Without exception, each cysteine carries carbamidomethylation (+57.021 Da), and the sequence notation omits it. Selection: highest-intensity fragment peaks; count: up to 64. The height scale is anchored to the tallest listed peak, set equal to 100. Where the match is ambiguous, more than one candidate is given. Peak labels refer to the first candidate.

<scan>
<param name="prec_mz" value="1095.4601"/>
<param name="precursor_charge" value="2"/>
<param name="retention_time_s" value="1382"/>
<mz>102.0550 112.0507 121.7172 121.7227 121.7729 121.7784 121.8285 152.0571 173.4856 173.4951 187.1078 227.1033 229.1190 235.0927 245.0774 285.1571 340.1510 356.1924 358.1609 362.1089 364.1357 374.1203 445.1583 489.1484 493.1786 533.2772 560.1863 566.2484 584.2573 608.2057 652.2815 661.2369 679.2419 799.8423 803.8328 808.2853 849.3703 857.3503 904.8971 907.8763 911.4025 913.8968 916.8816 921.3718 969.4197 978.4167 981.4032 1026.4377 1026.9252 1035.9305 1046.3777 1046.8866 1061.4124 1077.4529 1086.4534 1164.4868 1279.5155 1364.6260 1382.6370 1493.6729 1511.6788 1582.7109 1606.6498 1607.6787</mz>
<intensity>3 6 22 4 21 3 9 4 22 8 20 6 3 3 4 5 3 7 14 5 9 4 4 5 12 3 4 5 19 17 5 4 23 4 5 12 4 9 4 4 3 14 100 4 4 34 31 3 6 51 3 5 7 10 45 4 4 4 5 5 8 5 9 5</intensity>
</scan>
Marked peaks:
- 102.0550: a1+
- 227.1033: internal EP
- 229.1190: b2+
- 235.0927: y2+
- 245.0774: internal ED
- 340.1510: b3-H2O+
- 358.1609: b3+
- 364.1357: y3+
- 374.1203: internal DEE
- 445.1583: internal EADE
- 489.1484: internal DEED
- 493.1786: y4+
- 566.2484: b5-H2O+
- 584.2573: b5+
- 608.2057: y5+
- 661.2369: y6-H2O+
- 679.2419: y6+
- 803.8328: y14++
- 808.2853: y7+
- 849.3703: b15++
- 904.8971: b16-H2O++
- 907.8763: y16-H2O++
- 911.4025: b8+
- 913.8968: b16++
- 916.8816: y16++
- 921.3718: y8+
- 969.4197: b17-H2O++
- 978.4167: b17++
- 981.4032: y17++
- 1026.9252: b18-H2O++
- 1035.9305: b18++
- 1086.4534: prec-H2O++
- 1164.4868: y10+
- 1279.5155: y11+
- 1364.6260: b12-H2O+
- 1382.6370: b12+
- 1493.6729: b13-H2O+
- 1511.6788: b13+
- 1582.7109: b14+
- 1606.6498: y14+
Rank 1: EVEPEPTEDKDLEADEEDT
Confidence in the match: high, 99%
Next best: none found
Modified residues: none
Chemical formula: C89H136N20O44
Monoisotopic mass: 2188.9019 Da
Matched intensity: 72%
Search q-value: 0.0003
Taxon: Homo sapiens
Order taken from the database: E1-V2, P4-E5, P6-E8, K10-D11

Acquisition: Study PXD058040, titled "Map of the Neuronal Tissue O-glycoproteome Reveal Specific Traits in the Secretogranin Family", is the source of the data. Organism: Homo sapiens. Conditions of this sample: strain: SH-SY5Y; material: conditioned culture medium (secretome); genotype: wild type; medium: serum-free RPMI. The protease here was trypsin. Fragmentation: HCD; instrument: Orbitrap Fusion.